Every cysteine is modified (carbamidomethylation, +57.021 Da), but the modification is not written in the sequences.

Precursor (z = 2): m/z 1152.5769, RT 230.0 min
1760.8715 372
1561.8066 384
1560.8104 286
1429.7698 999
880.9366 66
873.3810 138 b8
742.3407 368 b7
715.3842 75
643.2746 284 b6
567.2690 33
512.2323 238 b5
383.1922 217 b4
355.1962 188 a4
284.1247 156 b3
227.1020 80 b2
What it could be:
- PEGVEMVMPGDNVQM[Oxidation]TVTLIK (confidence 85%)
Error: +7.9 ppm
Share of listed intensity explained: 43%
Precursor neutral mass: 2303.139 Da
Termini: one end was not made by the enzyme
Order not shown by the fragments: P1-E2, P9-K21

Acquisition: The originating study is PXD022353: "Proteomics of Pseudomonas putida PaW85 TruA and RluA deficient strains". Sample: Pseudomonas putida KT2440. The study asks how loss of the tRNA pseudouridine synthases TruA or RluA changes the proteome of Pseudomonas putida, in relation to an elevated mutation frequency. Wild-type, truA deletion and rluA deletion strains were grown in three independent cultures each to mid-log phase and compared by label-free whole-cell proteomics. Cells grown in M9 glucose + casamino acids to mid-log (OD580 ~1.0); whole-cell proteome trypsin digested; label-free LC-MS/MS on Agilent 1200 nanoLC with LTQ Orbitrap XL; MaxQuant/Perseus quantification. Sample details: strain: PaW85 (KT2440 isogenic); material: whole cells; genotype: rluA deletion; medium: M9 glucose + casamino acids; time: mid-log phase. Cleavage enzyme: trypsin. Recorded on LTQ Orbitrap XL.